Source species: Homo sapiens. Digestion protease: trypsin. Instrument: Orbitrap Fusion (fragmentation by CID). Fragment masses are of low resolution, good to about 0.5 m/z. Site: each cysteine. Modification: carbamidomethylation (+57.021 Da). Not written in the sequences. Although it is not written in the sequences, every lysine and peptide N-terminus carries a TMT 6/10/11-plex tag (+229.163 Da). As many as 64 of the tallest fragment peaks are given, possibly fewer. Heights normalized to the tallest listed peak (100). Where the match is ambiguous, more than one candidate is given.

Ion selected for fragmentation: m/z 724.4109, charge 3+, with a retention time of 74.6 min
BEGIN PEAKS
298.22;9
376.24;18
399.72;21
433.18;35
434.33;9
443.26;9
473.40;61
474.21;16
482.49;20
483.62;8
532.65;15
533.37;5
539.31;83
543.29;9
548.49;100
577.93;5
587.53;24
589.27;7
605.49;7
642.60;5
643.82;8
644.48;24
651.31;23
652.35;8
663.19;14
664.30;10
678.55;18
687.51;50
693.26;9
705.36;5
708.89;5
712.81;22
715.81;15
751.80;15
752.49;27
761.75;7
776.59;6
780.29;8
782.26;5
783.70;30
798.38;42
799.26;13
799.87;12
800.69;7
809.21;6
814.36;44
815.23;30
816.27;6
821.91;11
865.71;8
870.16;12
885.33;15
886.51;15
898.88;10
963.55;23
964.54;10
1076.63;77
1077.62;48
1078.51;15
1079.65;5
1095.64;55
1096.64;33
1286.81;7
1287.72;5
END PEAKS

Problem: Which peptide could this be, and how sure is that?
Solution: {"GDVTLTFLPLSFW[Dioxidation]GK": "highly likely, 90%"}

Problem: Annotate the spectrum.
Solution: 548.49 -> y7^2, 539.31 -> b8^2, 1076.63 -> b8, 473.40 -> a3 or b7-H2O^2, 1095.64 -> y7, 687.51 -> b11^2, 1077.62 -> b8+i, 798.38 -> y4, 433.18 -> y2, 1096.64 -> y7+i, 587.53 -> b9^2, 963.55 -> b7, 651.31 -> y3, 482.49 -> b7^2, 678.55 -> y9^2 or b11-H2O^2, 376.24 -> y1, 885.33 -> y5, 799.26 -> y4+i, 870.16 -> b13^2, 964.54 -> b7+i, 898.88 -> b14^2, 434.33 -> y2+i, 443.26 -> y5^2, 652.35 -> y3+i, 780.29 -> y4-H2O, 643.82 -> b10^2, 1286.81 -> b10, 776.59 -> y11-H2O^2, 1287.72 -> b10+i